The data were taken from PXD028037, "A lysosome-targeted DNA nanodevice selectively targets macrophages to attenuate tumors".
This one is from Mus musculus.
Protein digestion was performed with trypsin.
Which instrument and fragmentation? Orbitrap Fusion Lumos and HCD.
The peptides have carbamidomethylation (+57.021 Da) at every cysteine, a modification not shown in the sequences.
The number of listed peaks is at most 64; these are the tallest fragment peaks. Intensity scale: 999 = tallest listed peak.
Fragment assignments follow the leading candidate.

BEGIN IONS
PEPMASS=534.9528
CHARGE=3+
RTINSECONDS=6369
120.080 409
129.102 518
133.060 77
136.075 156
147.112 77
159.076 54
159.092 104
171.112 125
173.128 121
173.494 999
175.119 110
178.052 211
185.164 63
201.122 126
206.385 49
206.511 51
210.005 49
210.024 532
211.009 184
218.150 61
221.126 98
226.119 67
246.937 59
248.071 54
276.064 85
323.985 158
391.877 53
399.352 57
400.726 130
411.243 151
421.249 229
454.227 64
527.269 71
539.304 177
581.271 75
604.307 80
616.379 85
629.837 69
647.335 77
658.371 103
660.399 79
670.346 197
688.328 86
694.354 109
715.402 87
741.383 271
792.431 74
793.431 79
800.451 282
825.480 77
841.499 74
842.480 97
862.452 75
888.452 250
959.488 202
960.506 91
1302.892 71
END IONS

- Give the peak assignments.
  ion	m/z
y1	175.119
y3	411.243
y4	539.304
y5	670.346
y6	741.383
y7	888.452
y8	959.488
y11(2+)	629.837
y12(2+)	694.354
b7	715.402
immonium F	120.080

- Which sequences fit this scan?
  SKESLVAFAMQHVR
P(correct): 98%
Not ruled out: nothing close

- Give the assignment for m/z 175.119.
  It is y1 at m/z 175.119: the last residue (R), charge 1+.

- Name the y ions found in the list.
  y1, y3, y4, y5, y6, y7, y8, y11 and y12.

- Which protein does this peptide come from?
  DnaJ homolog subfamily C member 10 (Dnajc10, Q9DC23), residues 221 to 234.